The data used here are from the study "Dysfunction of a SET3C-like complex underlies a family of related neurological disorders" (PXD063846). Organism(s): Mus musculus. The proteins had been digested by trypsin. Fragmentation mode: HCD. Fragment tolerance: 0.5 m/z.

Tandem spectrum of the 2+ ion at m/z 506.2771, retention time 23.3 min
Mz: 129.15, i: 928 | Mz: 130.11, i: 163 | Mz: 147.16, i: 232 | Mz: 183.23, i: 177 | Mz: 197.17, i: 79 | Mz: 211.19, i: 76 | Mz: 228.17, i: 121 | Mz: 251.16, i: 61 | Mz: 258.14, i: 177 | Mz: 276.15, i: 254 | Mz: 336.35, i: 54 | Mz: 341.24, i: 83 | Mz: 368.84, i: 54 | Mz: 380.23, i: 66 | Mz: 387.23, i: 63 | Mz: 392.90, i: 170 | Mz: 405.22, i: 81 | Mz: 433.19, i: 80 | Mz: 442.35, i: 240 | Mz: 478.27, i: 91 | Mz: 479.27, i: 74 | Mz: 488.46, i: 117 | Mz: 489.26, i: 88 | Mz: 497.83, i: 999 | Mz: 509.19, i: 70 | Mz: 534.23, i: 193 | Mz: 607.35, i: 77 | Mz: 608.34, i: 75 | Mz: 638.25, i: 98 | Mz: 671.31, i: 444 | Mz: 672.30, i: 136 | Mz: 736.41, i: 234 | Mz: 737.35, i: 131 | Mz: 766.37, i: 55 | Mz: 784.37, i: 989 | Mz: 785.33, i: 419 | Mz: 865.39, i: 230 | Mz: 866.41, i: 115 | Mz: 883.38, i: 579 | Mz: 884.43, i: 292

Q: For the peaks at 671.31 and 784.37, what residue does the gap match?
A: The gap is 113.06, which matches leucine or isoleucine (L/I), residue mass 113.08.

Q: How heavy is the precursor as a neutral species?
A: 1010.540 Da; that is (m/z − 1.00728) times 2.

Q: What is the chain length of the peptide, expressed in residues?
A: The peptide has 8 residues.

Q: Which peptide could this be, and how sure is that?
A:
  KVLHEEEK [99%]

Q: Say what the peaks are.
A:
| m/z | ion |
|---|---|
| 784.37 | y6+ |
| 129.15 | y1-H2O+ |
| 883.38 | y7+ |
| 671.31 | y5+ |
| 785.33 | y6+ iso1 |
| 884.43 | y7+ iso1 |
| 276.15 | y2+ |
| 442.35 | y7++ |
| 736.41 | b6+ |
| 147.16 | y1+ |
| 865.39 | b7+ |
| 534.23 | y4+ |
| 258.14 | y2-H2O+ |
| 392.90 | y6++ |
| 672.30 | y5+ iso1 |
| 737.35 | b6+ iso1 |
| 228.17 | b2+ |
| 478.27 | b4+ |
| 341.24 | b3+ |
| 405.22 | y3+ |
| 433.19 | b7++ or y7-H2O++ |
| 607.35 | b5+ |
| 211.19 | b2-NH3+ |
| 387.23 | y3-H2O+ |
| 766.37 | y6-H2O+ |
| 368.84 | b6++ |
| 336.35 | y5++ |

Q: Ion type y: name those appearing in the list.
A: y1, y2, y3, y4, y5, y6 and y7.

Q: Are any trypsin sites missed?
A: 1 found, after K1.

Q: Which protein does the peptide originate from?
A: G protein pathway suppressor 2 (Gps2, Q921N8), residues 92 to 99.